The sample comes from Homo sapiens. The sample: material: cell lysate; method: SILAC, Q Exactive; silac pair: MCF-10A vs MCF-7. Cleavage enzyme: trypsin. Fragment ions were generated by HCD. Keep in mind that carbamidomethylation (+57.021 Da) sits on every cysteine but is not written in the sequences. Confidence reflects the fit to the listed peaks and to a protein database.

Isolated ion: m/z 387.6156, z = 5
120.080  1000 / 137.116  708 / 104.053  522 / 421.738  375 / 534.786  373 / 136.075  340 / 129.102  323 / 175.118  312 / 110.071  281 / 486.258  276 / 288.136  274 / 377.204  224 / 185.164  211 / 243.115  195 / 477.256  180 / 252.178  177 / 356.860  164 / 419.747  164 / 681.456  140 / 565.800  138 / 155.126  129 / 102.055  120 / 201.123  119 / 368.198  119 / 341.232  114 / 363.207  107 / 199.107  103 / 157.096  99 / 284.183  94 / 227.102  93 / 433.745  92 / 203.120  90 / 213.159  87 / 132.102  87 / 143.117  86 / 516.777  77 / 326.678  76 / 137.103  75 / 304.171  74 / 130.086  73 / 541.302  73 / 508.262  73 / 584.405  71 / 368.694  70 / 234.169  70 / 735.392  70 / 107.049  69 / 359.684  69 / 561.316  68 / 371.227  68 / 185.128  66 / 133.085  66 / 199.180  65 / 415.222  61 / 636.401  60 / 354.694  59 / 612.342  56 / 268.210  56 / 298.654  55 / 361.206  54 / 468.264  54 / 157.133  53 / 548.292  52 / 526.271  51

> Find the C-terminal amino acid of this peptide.
Arginine (R)

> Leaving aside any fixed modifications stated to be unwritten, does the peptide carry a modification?
No, there is none to report.

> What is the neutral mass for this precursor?
Multiplying (m/z − 1.00728) by 5 gives a neutral mass of 1933.042 Da.

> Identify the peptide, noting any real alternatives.
KYRGFTIPEAFRGVHR (0.99)

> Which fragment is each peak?
102.055: immonium E
110.071: immonium H
120.080: immonium F
129.102: GV-CO internal
136.075: immonium Y
157.096: GV internal
175.118: y1
199.107: PE-CO internal
227.102: PE internal
304.171: y5-NH3^2
326.678: b5^2
356.860: y9^3
368.198: b6-H2O^2
368.694: b6-NH3^2
377.204: b6^2
421.738: y7^2
433.745: b7^2
468.264: y4
477.256: y12^3
486.258: y8^2
526.271: y9-NH3^2
534.786: y9^2
548.292: y14^3
735.392: b6-H2O

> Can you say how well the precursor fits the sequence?
Theoretical m/z = 387.6160, thus error = -1.0 ppm.

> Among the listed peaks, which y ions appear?
y1, y4, y7, y8, y9, y12 and y14.

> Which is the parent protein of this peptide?
Chloride intracellular channel protein 1 (CLIC1, O00299), residues 193 to 208.